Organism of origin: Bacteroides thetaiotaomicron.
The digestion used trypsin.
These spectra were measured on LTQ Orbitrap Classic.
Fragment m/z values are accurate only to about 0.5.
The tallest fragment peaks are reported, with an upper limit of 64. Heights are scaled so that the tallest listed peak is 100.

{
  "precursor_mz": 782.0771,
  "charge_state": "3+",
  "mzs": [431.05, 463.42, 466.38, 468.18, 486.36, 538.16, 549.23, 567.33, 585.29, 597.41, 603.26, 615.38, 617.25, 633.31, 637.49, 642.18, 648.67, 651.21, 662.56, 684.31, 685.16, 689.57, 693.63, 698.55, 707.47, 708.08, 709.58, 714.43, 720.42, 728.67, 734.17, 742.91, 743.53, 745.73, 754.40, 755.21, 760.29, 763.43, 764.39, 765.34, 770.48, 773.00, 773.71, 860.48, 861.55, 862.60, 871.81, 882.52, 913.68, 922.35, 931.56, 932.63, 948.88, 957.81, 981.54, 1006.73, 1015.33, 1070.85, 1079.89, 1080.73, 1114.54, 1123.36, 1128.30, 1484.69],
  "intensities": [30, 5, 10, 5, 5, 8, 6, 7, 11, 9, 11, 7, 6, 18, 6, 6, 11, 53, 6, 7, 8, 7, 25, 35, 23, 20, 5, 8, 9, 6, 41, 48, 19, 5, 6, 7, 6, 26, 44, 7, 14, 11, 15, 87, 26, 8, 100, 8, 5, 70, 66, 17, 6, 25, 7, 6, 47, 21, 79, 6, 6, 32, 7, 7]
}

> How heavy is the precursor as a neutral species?
Computed: 2343.209 Da. Method: (m/z − 1.00728) × 3.

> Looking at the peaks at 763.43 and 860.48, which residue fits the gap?
The peaks are 97.05 apart, matching proline (P) with residue mass 97.05.

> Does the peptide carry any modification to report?
None.

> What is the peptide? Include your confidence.
VSEDATPEELKTLAPTITVSDK [near certain]

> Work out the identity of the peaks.
431.05 is b4, 466.38 is y9^2, 585.29 is b6-H2O, 603.26 is b6, 637.49 is y12^2, 651.21 is b12^2, 662.56 is y6, 698.55 is b13-H2O^2, 707.47 is b13^2, 720.42 is y20^3, 734.17 is b14-H2O^2, 742.91 is b14^2, 763.43 is y7, 860.48 is y8, 861.55 is y8 M+1, 871.81 is y16^2, 922.35 is y17^2, 931.56 is y9, 932.63 is y9 M+1, 957.81 is y18^2, 1015.33 is y19^2, 1070.85 is y20-H2O^2, 1079.89 is y20^2, 1123.36 is y21^2, 1484.69 is b14

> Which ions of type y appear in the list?
y6, y7, y8, y9, y12, y16, y17, y18, y19, y20 and y21.